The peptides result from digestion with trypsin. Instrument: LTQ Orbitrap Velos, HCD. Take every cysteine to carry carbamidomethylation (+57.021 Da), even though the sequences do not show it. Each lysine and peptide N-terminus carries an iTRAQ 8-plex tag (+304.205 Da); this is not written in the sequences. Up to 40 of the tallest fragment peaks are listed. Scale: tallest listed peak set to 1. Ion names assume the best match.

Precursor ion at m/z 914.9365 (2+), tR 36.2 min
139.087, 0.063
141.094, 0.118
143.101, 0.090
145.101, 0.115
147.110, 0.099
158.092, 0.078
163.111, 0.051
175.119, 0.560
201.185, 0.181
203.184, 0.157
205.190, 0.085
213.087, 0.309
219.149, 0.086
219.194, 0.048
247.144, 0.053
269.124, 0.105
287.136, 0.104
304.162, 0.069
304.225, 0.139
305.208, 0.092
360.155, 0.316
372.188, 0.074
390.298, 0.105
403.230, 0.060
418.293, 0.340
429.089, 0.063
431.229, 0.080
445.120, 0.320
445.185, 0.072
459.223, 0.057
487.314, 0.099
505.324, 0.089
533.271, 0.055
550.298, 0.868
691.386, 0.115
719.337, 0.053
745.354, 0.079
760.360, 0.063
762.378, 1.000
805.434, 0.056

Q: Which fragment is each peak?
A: {"y(1)-NH3": 158.092, "y(1)": 175.119, "int(DP)": 213.087, "int(FV-CO)": 219.149, "int(FV)": 247.144, "y(2)-NH3": 287.136, "y(2)": 304.162, "whole tag": 305.208, "int(PDF)": 360.155, "a(1)": 390.298, "y(3)": 403.230, "b(1)": 418.293, "int(PDFV)": 459.223, "b(2)-H2O": 487.314, "b(2)": 505.324, "y(4)-NH3": 533.271, "y(4)": 550.298, "b(4)": 691.386, "y(6)-NH3": 745.354, "y(6)": 762.378, "b(5)": 805.434}

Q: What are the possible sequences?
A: LSADNM(+15.99)DPDFVER
Confidence: 0.99

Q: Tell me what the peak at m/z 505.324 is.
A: The peak at m/z 505.324 is the ion b(2), which here means the first 2 residues (LS), charge 1+.

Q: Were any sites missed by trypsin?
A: No missed sites.

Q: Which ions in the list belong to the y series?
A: y1, y2, y3, y4 and y6.

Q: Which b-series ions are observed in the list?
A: b1, b2, b4 and b5.